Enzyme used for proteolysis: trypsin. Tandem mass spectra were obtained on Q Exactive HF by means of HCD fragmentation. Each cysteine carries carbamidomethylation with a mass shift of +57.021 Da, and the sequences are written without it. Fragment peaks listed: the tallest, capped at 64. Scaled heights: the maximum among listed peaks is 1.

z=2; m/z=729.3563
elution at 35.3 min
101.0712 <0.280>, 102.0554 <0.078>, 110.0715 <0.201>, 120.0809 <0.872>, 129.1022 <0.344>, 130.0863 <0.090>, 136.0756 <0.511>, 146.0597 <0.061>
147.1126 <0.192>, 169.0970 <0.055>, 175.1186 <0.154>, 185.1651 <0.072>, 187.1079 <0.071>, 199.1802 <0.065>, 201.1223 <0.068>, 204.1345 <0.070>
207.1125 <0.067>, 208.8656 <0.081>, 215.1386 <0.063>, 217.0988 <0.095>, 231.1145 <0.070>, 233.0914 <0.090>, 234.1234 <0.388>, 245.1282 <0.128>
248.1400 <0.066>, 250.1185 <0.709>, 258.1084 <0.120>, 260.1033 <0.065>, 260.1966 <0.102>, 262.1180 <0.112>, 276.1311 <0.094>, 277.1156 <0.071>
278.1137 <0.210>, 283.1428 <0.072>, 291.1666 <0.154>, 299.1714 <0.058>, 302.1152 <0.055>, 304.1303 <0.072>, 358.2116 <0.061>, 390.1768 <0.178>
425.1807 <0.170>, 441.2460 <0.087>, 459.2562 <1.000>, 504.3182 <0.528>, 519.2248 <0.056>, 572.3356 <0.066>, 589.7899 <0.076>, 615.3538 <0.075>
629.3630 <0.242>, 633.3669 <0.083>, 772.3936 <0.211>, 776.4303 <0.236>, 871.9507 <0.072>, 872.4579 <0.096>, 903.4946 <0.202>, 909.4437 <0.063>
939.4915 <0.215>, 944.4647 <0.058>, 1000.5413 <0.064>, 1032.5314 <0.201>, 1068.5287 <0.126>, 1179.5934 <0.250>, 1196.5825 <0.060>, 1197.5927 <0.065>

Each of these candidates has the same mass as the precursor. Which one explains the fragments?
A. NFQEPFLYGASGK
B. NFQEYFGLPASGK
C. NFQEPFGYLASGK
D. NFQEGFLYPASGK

Option B: NFQEYFGLPASGK. Matching the b and y ions to the spectrum gives 9 for A, 13 for B, 9 for C and 10 for D.

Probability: 99%
Assigned peaks:
459.2562 → y5
120.0809 → imm F
136.0756 → imm Y
234.1234 → a2
129.1022 → y1-H2O
101.0712 → imm Q
629.3630 → y7
776.4303 → y8
939.4915 → y9
147.1126 → y1
390.1768 → b3
291.1666 → y3
1068.5287 → y10
258.1084 → int QE
262.1180 → b2
130.0863 → y1-NH3
441.2460 → y5-H2O
102.0554 → imm E
589.7899 → y11-H2O++
187.1079 → y2-NH3
204.1345 → y2
572.3356 → y6
1197.5927 → y11 isotope
1196.5825 → y11
519.2248 → b4
169.0970 → int PA
Looks chimeric with: NYFEGNVEPFIK/2 at m/z 728.86, with y2 260.1966, b2 278.1137, b3 425.1807, y4 504.3182, y8 903.4946, y9 1032.5314